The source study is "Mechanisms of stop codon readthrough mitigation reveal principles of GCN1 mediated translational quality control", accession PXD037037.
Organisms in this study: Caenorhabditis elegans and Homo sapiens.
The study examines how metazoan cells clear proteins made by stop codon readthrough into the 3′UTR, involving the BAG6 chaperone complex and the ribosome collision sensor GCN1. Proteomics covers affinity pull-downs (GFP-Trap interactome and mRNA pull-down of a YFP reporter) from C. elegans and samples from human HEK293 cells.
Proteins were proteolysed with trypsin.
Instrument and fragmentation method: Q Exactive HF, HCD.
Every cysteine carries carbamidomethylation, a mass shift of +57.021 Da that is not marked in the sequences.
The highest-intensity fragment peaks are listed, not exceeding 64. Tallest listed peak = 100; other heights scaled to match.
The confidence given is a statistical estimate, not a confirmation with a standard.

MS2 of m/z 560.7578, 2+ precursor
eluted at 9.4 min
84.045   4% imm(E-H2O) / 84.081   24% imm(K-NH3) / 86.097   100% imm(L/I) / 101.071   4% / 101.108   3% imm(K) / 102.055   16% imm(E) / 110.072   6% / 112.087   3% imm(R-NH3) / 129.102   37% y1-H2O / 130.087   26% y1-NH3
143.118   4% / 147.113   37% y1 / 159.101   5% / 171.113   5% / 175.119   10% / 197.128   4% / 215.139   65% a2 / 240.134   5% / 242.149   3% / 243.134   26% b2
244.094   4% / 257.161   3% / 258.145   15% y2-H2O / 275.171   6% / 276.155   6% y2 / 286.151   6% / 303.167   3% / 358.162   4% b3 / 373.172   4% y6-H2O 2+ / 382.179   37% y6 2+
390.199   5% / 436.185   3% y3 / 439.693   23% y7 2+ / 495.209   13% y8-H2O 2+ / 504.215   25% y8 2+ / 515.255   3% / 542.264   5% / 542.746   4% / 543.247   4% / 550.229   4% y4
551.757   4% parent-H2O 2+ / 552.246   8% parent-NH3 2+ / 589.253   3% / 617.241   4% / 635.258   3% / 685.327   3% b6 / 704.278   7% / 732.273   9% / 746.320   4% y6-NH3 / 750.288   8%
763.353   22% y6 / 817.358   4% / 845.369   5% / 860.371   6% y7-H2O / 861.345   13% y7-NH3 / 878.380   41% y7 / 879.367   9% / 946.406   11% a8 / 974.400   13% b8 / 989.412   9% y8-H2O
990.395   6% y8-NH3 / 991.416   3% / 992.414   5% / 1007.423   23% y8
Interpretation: LEDGRNCEK, firm, 99%
Modified residues: only the fixed ones
Molecular formula: C43H73N15O18S
Matched intensity: 81%
Bond coverage: 7 of 8
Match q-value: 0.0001
Source protein: Asparagine synthetase [glutamine-hydrolyzing] (asns-2, Q21463)
Location: 419-427
Residues whose order the peaks leave open: G4-R5